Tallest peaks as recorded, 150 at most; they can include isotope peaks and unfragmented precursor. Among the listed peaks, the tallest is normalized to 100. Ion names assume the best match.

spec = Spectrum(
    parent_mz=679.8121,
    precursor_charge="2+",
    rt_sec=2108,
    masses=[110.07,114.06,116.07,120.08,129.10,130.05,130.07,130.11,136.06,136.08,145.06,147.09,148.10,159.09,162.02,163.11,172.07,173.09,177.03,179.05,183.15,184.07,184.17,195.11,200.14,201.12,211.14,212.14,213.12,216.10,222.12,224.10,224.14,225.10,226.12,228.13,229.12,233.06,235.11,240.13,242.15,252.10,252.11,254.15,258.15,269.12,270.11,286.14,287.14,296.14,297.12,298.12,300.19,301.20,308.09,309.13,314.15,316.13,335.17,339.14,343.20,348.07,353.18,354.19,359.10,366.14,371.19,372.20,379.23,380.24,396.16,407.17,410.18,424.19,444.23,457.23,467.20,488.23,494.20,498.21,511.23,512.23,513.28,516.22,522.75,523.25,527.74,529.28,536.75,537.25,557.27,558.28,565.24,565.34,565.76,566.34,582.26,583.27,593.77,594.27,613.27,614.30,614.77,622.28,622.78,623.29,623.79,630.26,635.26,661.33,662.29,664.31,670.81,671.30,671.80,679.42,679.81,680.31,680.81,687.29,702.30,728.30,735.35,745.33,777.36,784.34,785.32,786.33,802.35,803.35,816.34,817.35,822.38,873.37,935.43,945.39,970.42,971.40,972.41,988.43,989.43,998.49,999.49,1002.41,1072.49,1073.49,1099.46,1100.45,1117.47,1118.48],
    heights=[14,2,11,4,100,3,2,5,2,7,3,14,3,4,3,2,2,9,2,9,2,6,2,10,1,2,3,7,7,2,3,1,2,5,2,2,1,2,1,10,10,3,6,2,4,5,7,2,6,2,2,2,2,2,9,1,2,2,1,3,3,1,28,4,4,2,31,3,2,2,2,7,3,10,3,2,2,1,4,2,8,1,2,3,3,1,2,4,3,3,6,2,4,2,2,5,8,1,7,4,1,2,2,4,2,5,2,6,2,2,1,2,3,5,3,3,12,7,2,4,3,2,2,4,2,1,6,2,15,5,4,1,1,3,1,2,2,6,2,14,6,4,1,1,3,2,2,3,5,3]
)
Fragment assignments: 110.07 = immonium H | 114.06 = b1 | 116.07 = y1 | 136.08 = immonium Y | 159.09 = immonium W | 172.07 = int NG | 173.09 = y2 | 224.14 = b2-18 | 225.10 = int SH | 235.11 = int YA | 240.13 = int KE-18 | 242.15 = b2 | 252.11 = int HN | 258.15 = int KE | 269.12 = y3-18 | 270.11 = y3-17 | 287.14 = y3 | 296.14 = int ASH | 298.12 = int EW-18 | 309.13 = int HNG | 316.13 = int EW | 339.14 = int SHN | 343.20 = a3 | 353.18 = b3-18 | 354.19 = b3-18 M+1 | 371.19 = b3 | 372.20 = b3 M+1 | 396.16 = int SHNG | 407.17 = y4-17 | 410.18 = int ASHN | 424.19 = y4 | 444.23 = int KEW | 494.20 = y5-17 | 511.23 = y5 | 512.23 = y5 M+1 | 527.74 = b9-18(2+) | 529.28 = a4 | 536.75 = b9(2+) | 537.25 = b9(2+) M+1 | 557.27 = b4 | 558.28 = b4 M+1 | 565.24 = y6-17 | 582.26 = y6 | 583.27 = y6 M+1 | 593.77 = b10(2+) | 594.27 = b10(2+) M+1 | 613.27 = b11-18(2+) | 614.30 = b5 | 614.77 = y11-17(2+) | 622.28 = b11(2+) | 622.78 = b11(2+) M+1 | 623.29 = y11(2+) | 623.79 = y11(2+) M+1 | 670.81 = parent-18(2+) | 671.30 = parent-17(2+) | 671.80 = parent-17(2+) M+1 | 679.81 = parent(2+) | 680.31 = parent(2+) M+1 | 680.81 = parent(2+) M+2 | 728.30 = y7-17 | 745.33 = y7 | 777.36 = b6 | 784.34 = y8-18 | 785.32 = y8-17 | 786.33 = y8-17 M+1 | 802.35 = y8 | 803.35 = y8 M+1 | 935.43 = b8 | 970.42 = y9-18 | 971.40 = y9-17 | 972.41 = y9-17 M+1 | 988.43 = y9 | 989.43 = y9 M+1 | 1072.49 = b9 | 1073.49 = b9 M+1 | 1099.46 = y10-18 | 1100.45 = y10-17 | 1117.47 = y10 | 1118.48 = y10 M+1
Interpretation: [Acetyl]-AKEWGYASHNGP
Probability correct: 99%
Mods: acetylation on the N-terminus | Molecular formula: C61H83N17O19 | Precursor mass error: +3.3 ppm | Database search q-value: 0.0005 | Protein: Carbonic anhydrase 3 (Ca3, P16015) | Protein positions: 2-13 | Taxon: Mus musculus | Order taken from the database: none

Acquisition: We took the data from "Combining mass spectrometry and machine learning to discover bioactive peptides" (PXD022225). Organism(s): Mus musculus. The sample: material: liver; strain: C57BL/KS; genotype: Lepr db/+; health: lean control; time: age 15 weeks. The peptides were not produced by a protease digestion step. Fragmentation was carried out by HCD.